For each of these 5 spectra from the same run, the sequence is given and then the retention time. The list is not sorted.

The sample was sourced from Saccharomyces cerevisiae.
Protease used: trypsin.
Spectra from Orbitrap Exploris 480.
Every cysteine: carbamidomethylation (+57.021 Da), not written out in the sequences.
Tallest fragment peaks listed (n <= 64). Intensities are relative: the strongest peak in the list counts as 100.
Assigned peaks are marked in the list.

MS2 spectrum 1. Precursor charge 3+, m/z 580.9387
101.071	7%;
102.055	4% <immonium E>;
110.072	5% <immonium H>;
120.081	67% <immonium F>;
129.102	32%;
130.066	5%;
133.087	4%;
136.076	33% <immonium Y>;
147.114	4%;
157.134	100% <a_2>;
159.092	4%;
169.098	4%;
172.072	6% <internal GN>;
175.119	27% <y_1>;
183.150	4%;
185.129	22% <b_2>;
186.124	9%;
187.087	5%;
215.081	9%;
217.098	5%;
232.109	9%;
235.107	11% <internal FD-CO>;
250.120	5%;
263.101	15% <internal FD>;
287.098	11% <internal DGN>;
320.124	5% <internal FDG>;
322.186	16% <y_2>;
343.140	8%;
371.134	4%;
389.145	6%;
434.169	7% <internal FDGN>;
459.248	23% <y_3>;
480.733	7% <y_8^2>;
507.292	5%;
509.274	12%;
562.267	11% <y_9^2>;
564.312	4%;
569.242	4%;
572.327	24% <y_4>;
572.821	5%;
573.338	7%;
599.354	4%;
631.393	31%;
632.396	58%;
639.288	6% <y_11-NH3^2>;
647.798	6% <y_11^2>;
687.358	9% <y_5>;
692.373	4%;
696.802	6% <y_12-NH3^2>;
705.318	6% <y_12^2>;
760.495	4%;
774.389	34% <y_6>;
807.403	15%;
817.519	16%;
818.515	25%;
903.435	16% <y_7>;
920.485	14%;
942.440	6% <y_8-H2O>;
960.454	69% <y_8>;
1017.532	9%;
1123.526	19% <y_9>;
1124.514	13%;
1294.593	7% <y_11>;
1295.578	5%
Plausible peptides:
1. AIFDGNYGESDIHFR, probability 99%
tR = 104.0 min

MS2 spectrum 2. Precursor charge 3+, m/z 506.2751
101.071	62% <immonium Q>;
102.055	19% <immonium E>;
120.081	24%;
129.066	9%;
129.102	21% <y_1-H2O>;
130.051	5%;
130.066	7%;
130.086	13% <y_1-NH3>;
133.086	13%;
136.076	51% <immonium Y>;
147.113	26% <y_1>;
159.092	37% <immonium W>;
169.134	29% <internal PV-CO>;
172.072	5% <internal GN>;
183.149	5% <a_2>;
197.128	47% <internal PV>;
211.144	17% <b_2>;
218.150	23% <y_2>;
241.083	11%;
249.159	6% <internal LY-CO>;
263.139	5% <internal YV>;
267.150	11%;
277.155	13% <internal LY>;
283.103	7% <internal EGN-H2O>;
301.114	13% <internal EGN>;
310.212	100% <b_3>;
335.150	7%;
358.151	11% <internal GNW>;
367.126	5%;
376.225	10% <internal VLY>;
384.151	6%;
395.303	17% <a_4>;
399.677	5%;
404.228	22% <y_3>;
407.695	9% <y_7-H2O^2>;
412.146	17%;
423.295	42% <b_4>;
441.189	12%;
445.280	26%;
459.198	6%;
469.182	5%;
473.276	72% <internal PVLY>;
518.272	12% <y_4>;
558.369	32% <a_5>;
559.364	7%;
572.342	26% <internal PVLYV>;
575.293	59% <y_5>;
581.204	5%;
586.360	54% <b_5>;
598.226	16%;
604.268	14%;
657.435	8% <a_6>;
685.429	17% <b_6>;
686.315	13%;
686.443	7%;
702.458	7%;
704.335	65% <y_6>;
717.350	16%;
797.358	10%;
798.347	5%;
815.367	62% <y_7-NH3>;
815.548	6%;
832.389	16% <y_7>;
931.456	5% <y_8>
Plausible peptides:
1. IPVLYVQEGNWAK, probability 99%
tR = 111.1 min

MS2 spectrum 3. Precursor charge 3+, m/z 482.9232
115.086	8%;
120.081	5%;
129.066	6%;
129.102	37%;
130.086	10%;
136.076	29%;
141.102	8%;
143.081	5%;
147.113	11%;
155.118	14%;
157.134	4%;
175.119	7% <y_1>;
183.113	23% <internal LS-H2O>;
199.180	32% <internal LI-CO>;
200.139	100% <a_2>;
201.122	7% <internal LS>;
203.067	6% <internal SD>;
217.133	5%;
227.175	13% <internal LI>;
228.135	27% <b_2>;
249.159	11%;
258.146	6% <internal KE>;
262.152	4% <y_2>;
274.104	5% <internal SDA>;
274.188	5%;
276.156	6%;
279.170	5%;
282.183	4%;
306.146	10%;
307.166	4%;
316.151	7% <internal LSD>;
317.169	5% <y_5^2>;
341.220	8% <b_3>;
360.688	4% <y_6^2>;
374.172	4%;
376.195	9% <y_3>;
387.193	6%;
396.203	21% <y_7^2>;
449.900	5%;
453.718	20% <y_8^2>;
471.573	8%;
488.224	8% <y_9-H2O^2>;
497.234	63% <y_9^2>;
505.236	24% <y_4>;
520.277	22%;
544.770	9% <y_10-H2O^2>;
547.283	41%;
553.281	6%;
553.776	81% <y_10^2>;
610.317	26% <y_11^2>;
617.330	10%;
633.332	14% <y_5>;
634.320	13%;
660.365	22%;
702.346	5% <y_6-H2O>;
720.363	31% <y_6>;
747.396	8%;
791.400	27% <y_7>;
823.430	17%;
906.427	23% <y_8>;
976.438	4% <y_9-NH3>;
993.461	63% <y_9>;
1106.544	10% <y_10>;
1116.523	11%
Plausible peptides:
1. NLILSDASKENSR, probability 99%
tR = 62.4 min

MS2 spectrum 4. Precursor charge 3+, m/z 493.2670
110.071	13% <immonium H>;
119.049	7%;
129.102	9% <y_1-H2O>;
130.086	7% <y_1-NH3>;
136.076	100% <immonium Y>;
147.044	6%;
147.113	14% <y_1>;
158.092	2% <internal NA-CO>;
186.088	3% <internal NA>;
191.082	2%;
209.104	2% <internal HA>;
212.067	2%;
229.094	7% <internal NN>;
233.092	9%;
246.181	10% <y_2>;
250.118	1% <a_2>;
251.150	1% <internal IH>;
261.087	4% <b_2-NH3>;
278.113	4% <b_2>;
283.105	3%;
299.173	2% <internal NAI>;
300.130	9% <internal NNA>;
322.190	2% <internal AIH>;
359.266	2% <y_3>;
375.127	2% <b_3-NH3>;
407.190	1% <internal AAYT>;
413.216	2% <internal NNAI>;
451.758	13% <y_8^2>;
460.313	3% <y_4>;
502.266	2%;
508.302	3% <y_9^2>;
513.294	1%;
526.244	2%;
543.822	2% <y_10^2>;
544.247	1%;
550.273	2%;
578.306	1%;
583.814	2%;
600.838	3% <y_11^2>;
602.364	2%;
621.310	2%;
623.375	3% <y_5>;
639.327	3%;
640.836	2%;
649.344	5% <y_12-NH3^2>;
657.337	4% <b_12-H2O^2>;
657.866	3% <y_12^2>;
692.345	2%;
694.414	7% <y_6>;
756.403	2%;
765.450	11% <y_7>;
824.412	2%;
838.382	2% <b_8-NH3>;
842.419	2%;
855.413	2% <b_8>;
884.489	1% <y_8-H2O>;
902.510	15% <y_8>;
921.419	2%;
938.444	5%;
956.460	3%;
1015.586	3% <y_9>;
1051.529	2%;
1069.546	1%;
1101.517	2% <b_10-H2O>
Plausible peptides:
1. YNNAIHAAYTIVK, probability 99%
tR = 82.6 min

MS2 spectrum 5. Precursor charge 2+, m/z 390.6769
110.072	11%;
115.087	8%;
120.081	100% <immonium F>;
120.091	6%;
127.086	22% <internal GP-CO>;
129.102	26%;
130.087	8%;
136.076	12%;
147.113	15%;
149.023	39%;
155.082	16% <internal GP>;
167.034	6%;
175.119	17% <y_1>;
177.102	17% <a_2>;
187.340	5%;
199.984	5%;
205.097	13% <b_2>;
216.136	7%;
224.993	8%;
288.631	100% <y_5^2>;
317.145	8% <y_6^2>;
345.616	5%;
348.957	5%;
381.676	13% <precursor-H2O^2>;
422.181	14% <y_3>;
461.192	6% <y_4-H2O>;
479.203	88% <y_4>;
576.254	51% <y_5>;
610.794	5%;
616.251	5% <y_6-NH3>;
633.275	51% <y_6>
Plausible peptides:
1. FGPGSCR, probability 99%
tR = 36.1 min